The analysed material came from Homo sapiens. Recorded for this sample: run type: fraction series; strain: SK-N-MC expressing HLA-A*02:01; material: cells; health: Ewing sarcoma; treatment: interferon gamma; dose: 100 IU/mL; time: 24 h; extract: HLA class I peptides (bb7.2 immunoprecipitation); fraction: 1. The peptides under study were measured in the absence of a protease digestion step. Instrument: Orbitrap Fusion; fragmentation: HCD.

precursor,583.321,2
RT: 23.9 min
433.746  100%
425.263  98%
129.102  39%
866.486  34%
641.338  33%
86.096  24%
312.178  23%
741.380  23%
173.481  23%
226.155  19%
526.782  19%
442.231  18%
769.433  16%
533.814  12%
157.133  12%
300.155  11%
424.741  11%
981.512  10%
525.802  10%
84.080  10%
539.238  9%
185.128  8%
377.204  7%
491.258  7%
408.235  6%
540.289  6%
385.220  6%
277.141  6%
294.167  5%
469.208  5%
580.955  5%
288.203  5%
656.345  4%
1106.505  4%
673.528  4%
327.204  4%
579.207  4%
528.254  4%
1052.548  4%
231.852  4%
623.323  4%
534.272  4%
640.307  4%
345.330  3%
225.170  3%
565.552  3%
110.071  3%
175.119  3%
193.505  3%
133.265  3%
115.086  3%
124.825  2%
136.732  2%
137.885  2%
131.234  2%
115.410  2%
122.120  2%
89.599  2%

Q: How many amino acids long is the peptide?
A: 10 residues long.

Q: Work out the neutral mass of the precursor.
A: With 1.00728 as the proton mass, (m/z − 1.00728) × 2 = 1164.627 Da.

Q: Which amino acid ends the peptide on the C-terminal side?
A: Leucine or isoleucine, L/I.

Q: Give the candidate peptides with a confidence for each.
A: IADPKTDHRL (prob. 99%)

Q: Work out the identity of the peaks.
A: 288.203 is y2+, 425.263 is y3+, 540.289 is y4+, 641.338 is y5+, 769.433 is y6+, 385.220 is y6++, 866.486 is y7+, 433.746 is y7++, 981.512 is y8+, 491.258 is y8++, 1052.548 is y9+, 526.782 is y9++, 185.128 is b2+, 300.155 is b3+, 741.380 is b7+, 408.235 is y3-NH3+, 623.323 is y5-H2O+, 424.741 is y7-H2O++, 157.133 is a2+, 226.155 is PK internal, 294.167 is HR internal, 327.204 is PKT internal, 442.231 is DPKT internal, 84.080 is imm. K-NH3, 86.096 is imm. L/I, 110.071 is imm. H

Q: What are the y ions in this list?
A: y2, y3, y4, y5, y6, y7, y8 and y9.

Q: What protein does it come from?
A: RNA transcription, translation and transport factor protein (RTRAF, Q9Y224), residues 230 to 239.

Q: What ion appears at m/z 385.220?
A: Identity of m/z 385.220: y6++ - the last 6 residues (KTDHRL), charge 2+.

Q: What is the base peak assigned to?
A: m/z 433.746 = y7++; the last 7 residues (PKTDHRL), charge 2+.